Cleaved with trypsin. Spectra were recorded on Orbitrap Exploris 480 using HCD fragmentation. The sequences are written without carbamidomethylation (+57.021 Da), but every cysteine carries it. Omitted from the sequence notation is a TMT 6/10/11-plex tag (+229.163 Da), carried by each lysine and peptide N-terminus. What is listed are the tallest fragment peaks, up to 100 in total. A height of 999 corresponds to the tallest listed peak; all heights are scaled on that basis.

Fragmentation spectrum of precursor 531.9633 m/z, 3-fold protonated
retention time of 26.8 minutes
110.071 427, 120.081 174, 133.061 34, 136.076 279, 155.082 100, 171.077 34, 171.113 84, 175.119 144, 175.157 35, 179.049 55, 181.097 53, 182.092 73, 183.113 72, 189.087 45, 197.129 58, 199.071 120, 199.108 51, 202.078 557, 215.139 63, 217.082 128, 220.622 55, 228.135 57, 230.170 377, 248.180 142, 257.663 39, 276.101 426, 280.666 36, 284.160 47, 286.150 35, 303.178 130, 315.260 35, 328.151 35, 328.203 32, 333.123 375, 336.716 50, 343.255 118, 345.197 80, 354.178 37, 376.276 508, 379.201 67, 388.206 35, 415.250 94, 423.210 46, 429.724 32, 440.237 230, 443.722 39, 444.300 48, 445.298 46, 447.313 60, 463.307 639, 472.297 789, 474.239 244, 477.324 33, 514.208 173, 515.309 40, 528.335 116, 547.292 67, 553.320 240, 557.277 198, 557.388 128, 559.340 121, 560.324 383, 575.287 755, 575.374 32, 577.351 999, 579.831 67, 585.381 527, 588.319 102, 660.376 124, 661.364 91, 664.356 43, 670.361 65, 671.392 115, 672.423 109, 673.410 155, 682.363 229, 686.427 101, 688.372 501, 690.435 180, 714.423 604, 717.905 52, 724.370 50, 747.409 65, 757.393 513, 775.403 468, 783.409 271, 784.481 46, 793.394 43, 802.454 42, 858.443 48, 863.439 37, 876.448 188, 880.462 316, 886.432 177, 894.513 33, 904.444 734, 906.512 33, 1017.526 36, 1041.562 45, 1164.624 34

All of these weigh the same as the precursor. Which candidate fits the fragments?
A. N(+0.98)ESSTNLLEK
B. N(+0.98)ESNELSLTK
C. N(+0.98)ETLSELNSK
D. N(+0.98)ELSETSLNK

Candidate C. Matched fragment ions of the b and y series: 3 for A, 4 for B, 12 for C and 5 for D.

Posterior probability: 0.99
Assigned peaks: 577.351 y3, 575.287 b3, 904.444 b6, 463.307 y2, 757.393 b5-H2O, 376.276 y1, 688.372 b4, 775.403 b5, 560.324 y3-NH3, 230.170 tag ion, 474.239 b2, 557.277 b3-H2O, 876.448 a6, 690.435 y4, 886.432 b6-H2O, 673.410 y4-NH3, 217.082 internal SE, 660.376 a4, 559.340 y3-H2O, 199.071 internal SE-H2O, 672.423 y4-H2O, 345.197 b1, 547.292 a3, 670.361 b4-H2O, 747.409 a5, 215.139 internal TL, 197.129 internal TL-H2O, 228.135 internal LN, 336.716 y4-H2O 2+, 445.298 y2-H2O, 189.087 internal SE-CO, 802.454 y5-NH3, 1017.526 b7, 280.666 y3-NH3 2+, 906.512 y6